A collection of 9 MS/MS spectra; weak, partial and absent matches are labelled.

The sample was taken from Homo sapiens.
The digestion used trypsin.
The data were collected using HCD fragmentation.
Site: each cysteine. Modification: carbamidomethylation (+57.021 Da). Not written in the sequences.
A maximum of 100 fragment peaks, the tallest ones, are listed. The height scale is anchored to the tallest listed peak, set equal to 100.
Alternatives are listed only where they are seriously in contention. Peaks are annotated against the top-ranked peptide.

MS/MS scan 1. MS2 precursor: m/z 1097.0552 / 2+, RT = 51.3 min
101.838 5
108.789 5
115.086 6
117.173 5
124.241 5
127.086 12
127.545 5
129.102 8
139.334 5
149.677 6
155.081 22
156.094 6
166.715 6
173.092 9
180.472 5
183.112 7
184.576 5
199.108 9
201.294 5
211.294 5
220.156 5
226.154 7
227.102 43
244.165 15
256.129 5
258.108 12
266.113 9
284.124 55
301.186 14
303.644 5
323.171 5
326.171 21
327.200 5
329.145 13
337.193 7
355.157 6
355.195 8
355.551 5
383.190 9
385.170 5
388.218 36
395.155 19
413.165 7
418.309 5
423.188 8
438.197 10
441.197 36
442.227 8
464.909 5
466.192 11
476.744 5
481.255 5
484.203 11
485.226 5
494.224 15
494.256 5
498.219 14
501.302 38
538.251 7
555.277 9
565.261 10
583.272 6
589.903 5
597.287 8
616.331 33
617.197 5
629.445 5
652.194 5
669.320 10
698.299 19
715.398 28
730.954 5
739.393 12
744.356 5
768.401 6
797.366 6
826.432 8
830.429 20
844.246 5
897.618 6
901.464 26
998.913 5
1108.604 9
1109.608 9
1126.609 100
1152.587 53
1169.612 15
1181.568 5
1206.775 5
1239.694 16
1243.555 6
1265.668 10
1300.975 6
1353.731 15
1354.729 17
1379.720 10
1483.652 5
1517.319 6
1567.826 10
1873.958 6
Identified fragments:
y2 +PK 244.165
y3 +G 301.186
y4 +S 388.218
y5 +I 501.302
y6 +D 616.331
y7 +V 715.398
y8 +D 830.429
y9 +A 901.464
y11 +PK(+43.01) 1169.612
b3 +AEG 258.108
b4 +P 355.157
b5 +E 484.203
b6 +V 583.272
b7 +D 698.299
b8 +V 797.366
y1-H2O 129.102
y2-H2O 226.154
y11-NH3 1152.587
y12-NH3 1265.668
y13-NH3 1379.720
b5-H2O 466.192
b6-H2O 565.261
a2 173.092
a6 555.277
int EGP-H2O 266.113
int EGP 284.124
int PEV 326.171
int VNL 327.200
int DVN 329.145
int ISGP 355.195
int GPEV 383.190
int EGPE 413.165
int PEVD 441.197
int DVNL 442.227
int PK(+43.01)ADVD 669.320
Assignment: AEGPEVDVNLPK(+43.01)ADVDISGPK
Confidence in the match: near certain, 99%
Mods: carbamylation on K12
Monoisotopic mass: 2192.0961 Da

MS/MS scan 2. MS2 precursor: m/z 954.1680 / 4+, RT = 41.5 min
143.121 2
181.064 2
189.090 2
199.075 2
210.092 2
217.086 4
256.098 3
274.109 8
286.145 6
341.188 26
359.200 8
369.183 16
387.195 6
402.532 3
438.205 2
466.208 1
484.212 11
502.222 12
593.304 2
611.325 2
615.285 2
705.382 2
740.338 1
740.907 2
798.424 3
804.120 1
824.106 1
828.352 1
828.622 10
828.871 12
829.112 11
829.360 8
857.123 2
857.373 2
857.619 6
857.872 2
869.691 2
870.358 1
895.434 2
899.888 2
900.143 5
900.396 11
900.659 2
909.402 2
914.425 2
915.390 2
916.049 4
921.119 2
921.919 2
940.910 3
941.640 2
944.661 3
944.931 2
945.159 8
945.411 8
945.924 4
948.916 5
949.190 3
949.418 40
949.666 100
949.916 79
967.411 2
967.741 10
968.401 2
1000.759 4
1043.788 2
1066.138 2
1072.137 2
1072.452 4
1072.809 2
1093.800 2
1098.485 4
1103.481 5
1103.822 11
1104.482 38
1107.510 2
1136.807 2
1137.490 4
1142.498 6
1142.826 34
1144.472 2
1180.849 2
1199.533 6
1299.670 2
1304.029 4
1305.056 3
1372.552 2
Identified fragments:
y26 3+ 967.741
y27 3+ +V 1000.759
y29 3+ +SQ 1072.452
y32 3+ +IDP 1180.849
b2 +ES 217.086
b3 +G 274.109
b4 +I 387.195
b5 +D 502.222
b2-H2O 199.075
b3-H2O 256.098
b4-H2O 369.183
b5-H2O 484.212
b9-H2O 895.434
a2 189.090
precursor-H2O 4+ 949.666
precursor-NH3 4+ 949.916
Assignment: ESGIDPSQVGVHPSPGACHLHN(+0.98)GDLDHFSNSDNCR
Confidence in the match: long shot, 35%
Could also be: ESGIDPSQ(+0.98)VGVHPSPGACHLHNGDLDHFSNSDNCR, long shot, 5%; ESGIDPSQVGVHPSPGACHLHNGDLDHFSNSDNCR via the M+1 peak, long shot, 5%

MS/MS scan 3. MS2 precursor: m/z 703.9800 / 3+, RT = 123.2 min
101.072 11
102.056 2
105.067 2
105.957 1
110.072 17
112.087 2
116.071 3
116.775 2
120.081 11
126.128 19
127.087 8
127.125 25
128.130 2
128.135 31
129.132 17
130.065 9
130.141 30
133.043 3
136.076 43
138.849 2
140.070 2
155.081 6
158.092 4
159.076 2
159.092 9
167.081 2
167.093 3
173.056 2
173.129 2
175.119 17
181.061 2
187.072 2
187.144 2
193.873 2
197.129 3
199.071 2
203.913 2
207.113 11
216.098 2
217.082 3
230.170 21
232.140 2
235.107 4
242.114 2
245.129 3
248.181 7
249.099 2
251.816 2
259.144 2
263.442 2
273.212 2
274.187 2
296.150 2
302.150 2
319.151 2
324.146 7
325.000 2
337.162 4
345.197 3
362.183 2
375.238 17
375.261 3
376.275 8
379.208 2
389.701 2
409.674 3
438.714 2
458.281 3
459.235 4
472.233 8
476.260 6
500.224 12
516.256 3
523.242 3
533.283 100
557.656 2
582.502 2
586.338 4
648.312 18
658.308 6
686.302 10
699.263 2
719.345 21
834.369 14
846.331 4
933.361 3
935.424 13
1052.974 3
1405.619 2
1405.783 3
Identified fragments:
y1 +R 175.119
y2 +G 232.140
y3 +F 379.208
y4 +P 476.260
y5 +G 533.283
y6 +D 648.312
y7 +A 719.345
y8 +D 834.369
y9 +T 935.424
b2 +YA 235.107
b4 +QH 500.224
b5 +W 686.302
b6 +C 846.331
b7 +S 933.361
y1-NH3 158.092
y3-NH3 362.183
y4-NH3 459.235
y5-NH3 516.256
y13-H2O 1405.619
a2 207.113
a4 472.233
a5 658.308
int GP-CO 127.087
int GP 155.081
int DA-CO 159.076
int DG 173.056
int DA 187.072
int TD-H2O 199.071
int SQ 216.098
int TD 217.082
int PF 245.129
int HW-CO 296.150
int GPF 302.150
int HW 324.146
int AQH 337.162
int AQHW 523.242
immonium Q 101.072
immonium H 110.072
immonium R-NH3 112.087
immonium F 120.081
immonium C(cam) 133.043
immonium Y 136.076
immonium W 159.092
Assignment: YAQHWCSQLTDADGPFGR via the M+1 peak
Confidence in the match: very likely, 90%
Mods: only the fixed ones
Monoisotopic mass: 2107.9170 Da

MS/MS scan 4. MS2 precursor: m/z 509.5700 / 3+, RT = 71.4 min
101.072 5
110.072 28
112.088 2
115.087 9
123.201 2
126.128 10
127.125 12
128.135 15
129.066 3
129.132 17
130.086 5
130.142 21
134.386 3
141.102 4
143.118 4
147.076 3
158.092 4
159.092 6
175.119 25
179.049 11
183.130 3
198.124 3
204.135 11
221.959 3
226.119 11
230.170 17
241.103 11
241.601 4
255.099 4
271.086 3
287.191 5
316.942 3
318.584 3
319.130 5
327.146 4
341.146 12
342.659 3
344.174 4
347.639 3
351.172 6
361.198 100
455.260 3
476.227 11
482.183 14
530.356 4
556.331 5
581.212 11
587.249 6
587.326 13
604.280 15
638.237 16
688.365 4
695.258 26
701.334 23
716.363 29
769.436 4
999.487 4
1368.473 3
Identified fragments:
y1 +R 175.119
y2 +W 361.198
y3 +D 476.227
y4 +Q 604.280
y5 +P 701.334
y5 2+ 351.172
y9 999.487
y1-NH3 158.092
y2-NH3 344.174
y4-NH3 587.249
y5-NH3 2+ 342.659
b2-H2O 271.086
b4-H2O 2+ 255.099
b5-NH3 581.212
b6-NH3 638.237
b6-H2O 2+ 319.130
b7-NH3 695.258
b7-H2O 2+ 347.639
a1 101.072
int AG 129.066
int PQ-CO 198.124
int PQ 226.119
int PQD 341.146
immonium H 110.072
immonium R-NH3 112.088
immonium W 159.092
Assignment: QCTHAGGLPQDWR via the M+1 peak
Confidence in the match: very likely, 90%
Mods: only the fixed ones
Monoisotopic mass: 1524.6892 Da

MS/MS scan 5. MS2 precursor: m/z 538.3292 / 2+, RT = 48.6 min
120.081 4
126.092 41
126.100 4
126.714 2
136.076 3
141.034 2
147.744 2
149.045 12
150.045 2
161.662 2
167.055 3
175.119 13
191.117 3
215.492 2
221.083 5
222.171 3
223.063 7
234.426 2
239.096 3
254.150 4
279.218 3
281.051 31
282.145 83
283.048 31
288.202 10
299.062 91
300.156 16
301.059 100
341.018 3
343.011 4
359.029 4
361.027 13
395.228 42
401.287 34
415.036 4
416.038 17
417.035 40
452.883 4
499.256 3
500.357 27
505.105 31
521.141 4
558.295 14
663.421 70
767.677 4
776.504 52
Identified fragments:
y1 +R 175.119
y2 +L 288.202
y3 +L 401.287
y4 +V 500.357
y5 +Y 663.421
y6 +I 776.504
b2 +(+42.01)-EK 300.156
b2-H2O 282.145
b3-H2O 395.228
b4-H2O 558.295
immonium Y 136.076
Assignment: (+42.01)-EKIYVLLR
Confidence in the match: near certain, 98%
Mods: acetylation on the N-terminus
Monoisotopic mass: 1074.6437 Da

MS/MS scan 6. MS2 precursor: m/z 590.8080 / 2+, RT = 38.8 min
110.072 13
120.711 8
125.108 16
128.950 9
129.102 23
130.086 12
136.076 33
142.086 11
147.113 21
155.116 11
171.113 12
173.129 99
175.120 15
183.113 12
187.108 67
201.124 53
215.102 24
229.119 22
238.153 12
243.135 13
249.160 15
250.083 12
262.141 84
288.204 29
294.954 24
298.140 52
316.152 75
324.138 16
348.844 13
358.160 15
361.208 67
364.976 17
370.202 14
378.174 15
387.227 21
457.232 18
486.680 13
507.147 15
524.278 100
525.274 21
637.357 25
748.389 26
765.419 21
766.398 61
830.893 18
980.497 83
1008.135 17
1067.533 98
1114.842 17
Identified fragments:
y1 +K 147.113
y2 +D 262.141
y3 +V 361.208
y4 +Y 524.278
y5 +I 637.357
y6 +Q(+0.98) 766.398
y8 +DV 980.497
y9 +S 1067.533
b2 +LS 201.124
b3 +D 316.152
y1-H2O 129.102
y1-NH3 130.086
y6-H2O 748.389
b2-H2O 183.113
b3-H2O 298.140
a2 173.129
int DV-CO 187.108
int DV 215.102
int VQ(+0.98) 229.119
int Q(+0.98)I 243.135
int DVQ(+0.98)I 457.232
immonium Y 136.076
Assignment: LSDVQ(+0.98)IYVDK
Confidence in the match: near certain, 99%
Mods: deamidation on Q5
Monoisotopic mass: 1179.6023 Da

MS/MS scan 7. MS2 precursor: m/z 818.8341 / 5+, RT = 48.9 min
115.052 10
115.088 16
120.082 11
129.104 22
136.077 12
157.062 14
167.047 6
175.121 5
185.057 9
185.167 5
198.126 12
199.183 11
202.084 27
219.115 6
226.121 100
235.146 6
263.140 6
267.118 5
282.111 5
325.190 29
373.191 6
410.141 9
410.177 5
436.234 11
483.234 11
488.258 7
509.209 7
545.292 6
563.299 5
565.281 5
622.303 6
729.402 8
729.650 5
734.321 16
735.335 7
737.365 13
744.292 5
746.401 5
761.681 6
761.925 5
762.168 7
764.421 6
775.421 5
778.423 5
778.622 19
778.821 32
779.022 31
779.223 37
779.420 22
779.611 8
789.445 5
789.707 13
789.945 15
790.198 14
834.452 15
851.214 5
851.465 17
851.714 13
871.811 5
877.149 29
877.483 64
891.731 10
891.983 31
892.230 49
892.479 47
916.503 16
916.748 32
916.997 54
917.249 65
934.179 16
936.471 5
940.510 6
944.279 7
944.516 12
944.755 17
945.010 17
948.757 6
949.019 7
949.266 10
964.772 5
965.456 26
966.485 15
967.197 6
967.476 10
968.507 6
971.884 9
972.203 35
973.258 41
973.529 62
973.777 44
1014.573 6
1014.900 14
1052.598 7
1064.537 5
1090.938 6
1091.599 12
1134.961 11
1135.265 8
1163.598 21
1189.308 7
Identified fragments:
y1 +R 175.121
y3 +NF 436.234
y4 +E 565.281
y6 +TA 737.365
y8 +PM 965.456
y8 2+ 483.234
y9 +V 1064.537
y10 +V 1163.598
y20 3+ 778.423
y22 3+ +PA 834.452
y23 3+ +K 877.149
y25 3+ +GN 934.179
y27 3+ +KI 1014.573
b2 +SN 202.084
b2-NH3 185.057
b3-NH3 282.111
immonium F 120.082
immonium Y 136.077
y23 3+ iso1 877.483
y27 3+ iso1 1014.900
Assignment: SNPQVYMDIKIGNKPAGRIQMLLRSDVVPMTAENFR via the M+1 peak
Confidence in the match: toss-up, 40%
Could also be: SNPQVYMDIKIGN(+0.98)KPAGRIQMLLRSDVVPMTAENFR, long shot, 20%; SNPQ(+0.98)VYMDIKIGNKPAGRIQMLLRSDVVPMTAENFR, long shot, 15%; SNPQVYMDIKIGNKPAGRIQ(+0.98)MLLRSDVVPMTAENFR, long shot, 10%

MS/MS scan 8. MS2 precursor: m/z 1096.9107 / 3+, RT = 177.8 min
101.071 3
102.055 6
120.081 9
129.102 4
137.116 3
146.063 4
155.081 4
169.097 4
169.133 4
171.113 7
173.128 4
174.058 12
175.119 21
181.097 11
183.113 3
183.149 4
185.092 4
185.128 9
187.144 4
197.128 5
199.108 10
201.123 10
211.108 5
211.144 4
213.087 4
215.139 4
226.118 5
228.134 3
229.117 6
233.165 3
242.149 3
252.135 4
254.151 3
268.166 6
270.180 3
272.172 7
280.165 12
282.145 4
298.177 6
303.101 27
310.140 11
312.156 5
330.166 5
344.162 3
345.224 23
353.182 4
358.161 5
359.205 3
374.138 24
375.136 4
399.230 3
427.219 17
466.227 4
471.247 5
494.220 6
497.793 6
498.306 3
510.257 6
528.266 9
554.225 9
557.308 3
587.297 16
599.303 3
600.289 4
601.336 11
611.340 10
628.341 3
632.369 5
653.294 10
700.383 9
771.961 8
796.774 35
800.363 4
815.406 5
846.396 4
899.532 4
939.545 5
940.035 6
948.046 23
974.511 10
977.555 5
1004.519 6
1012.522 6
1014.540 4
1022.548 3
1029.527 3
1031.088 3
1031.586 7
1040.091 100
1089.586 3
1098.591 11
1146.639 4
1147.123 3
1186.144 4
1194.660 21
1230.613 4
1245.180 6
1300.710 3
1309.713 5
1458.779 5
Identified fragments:
y1 +R 175.119
y3 +VA 345.224
y5 +PD 557.308
y6 +A 628.341
y9 2+ +PLR 497.793
y15 2+ 771.961
y19 2+ 948.046
y21 2+ +PS 1040.091
y24 2+ +PPD 1194.660
y25 2+ +T 1245.180
y26 2+ +E 1309.713
b1 +(+42.01)-M 174.058
b2 +E 303.101
b3 +A 374.138
y9-NH3 977.555
y21-H2O 2+ 1031.088
y24-NH3 2+ 1186.144
b5-H2O 554.225
b6-H2O 653.294
a1 146.063
int AP 169.097
int VP-CO 169.133
int VA 171.113
int TV-CO 173.128
int PT-H2O 181.097
int TV-H2O 183.113
int PL-CO 183.149
int PS 185.092
int AL 185.128
int VP 197.128
int PT 199.108
int TV 201.123
int VE-H2O 211.108
int PL 211.144
int PD 213.087
int VE 229.117
int PTV-H2O 280.165
int PSP 282.145
int PTV 298.177
int PPD 310.140
int PDV 312.156
int TVE 330.166
int PPSA 353.182
int PTVE 427.219
int PSPPS 466.227
int PTVET 528.266
immonium E 102.055
y21-H2O 2+ iso1 1031.586
Assignment: (+42.01)-MEAPTVETPPDPSPPSAPAPALVPLRAPDVAR
Confidence in the match: very likely, 90%
Mods: acetylation on the N-terminus
Monoisotopic mass: 3287.6860 Da

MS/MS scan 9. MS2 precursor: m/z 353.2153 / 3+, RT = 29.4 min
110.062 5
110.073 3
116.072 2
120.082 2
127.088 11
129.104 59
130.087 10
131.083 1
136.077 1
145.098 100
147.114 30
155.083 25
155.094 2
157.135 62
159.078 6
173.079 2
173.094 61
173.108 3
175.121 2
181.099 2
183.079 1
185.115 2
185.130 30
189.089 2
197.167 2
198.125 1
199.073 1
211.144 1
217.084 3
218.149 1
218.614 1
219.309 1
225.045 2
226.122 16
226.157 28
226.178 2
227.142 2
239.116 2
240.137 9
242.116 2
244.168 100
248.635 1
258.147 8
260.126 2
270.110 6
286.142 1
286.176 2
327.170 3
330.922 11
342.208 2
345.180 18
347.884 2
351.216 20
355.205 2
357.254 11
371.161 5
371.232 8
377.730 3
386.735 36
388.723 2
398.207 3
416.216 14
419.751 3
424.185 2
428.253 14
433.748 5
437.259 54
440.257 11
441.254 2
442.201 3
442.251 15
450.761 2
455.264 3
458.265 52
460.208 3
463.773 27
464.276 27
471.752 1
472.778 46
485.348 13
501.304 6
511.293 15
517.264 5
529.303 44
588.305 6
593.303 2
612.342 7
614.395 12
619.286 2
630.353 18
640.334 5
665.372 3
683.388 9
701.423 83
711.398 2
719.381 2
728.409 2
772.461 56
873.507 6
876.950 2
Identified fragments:
y1 +K 147.114
b3 +(+42.01)-AAT 286.142
y1-H2O 129.104
y1-NH3 130.087
y5-NH3 2+ 286.176
y9-NH3 2+ 464.276
a3 258.147
Assignment: (+42.01)-AATALKDVVK
Confidence in the match: long shot, 35%